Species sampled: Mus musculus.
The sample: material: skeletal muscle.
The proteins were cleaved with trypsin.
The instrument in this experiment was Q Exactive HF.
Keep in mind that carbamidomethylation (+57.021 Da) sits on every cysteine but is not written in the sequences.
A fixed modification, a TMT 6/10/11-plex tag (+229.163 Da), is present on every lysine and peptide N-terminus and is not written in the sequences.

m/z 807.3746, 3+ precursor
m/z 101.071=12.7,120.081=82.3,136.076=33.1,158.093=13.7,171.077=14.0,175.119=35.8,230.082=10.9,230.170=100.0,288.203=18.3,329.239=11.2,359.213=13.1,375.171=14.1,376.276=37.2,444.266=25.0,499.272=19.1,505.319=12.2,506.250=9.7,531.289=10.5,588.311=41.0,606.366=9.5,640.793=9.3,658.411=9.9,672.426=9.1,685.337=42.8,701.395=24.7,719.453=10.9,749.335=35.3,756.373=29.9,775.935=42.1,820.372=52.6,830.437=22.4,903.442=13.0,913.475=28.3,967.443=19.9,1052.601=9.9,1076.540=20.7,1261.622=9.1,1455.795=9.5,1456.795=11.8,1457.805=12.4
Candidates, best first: {"EM[Oxidation]QDAFQNAYM[Oxidation]ELGGLGER": 0.99}
Molecular formula: C99[13C]4H159N26[15N]O36S2; Mass error: +1.3 ppm; Share of listed intensity explained: 69%; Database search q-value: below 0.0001; Neutral mass: 2419.102 Da; Order taken from the database: Q3-D4, Q7-M11, G15-E18
What each peak is:
| m/z | ion |
|---|---|
| 230.170 | tag ion |
| 120.081 | immonium F |
| 820.372 | b5 |
| 685.337 | b4-CH4SO |
| 588.311 | y6 |
| 175.119 | y1 |
| 749.335 | b4 |
| 136.076 | immonium Y |
| 756.373 | b5-CH4SO |
| 913.475 | y9-CH4SO |
| 701.395 | y7 |
| 830.437 | y8 |
| 1076.540 | y10-CH4SO |
| 967.443 | b6 |
| 158.093 | y1-NH3 |
| 359.213 | b1 |
| 903.442 | b6-CH4SO |
| 101.071 | immonium Q |
| 531.289 | y5 |
| 506.250 | b2 |
| 1261.622 | y12-CH4SO |